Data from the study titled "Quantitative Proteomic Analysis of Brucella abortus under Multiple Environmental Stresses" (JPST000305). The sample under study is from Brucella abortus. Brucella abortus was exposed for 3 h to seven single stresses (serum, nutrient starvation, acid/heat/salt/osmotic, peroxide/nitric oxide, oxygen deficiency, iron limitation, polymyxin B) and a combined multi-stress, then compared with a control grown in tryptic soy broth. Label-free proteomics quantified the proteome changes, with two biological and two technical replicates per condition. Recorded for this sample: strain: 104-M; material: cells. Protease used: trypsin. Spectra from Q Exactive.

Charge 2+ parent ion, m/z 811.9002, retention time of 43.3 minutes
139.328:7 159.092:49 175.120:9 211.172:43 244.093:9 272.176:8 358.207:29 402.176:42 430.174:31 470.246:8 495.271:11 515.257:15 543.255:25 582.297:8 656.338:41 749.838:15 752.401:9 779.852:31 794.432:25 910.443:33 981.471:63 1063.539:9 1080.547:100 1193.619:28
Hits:
- GADWIVANDVSHGPGK (confidence 99%)
PTMs: none
Error: +0.6 ppm
Neutral mass: 1621.786 Da
Order not shown by the fragments: G1-D3, N8-V10, G13-K16
Peak assignments: y4 358.207, y5 495.271, y6 582.297, y9 910.443, y10 981.471, y11 1080.547, y12 1193.619, b3 244.093, b4 430.174, b5 543.255, a4 402.176, imm(W) 159.092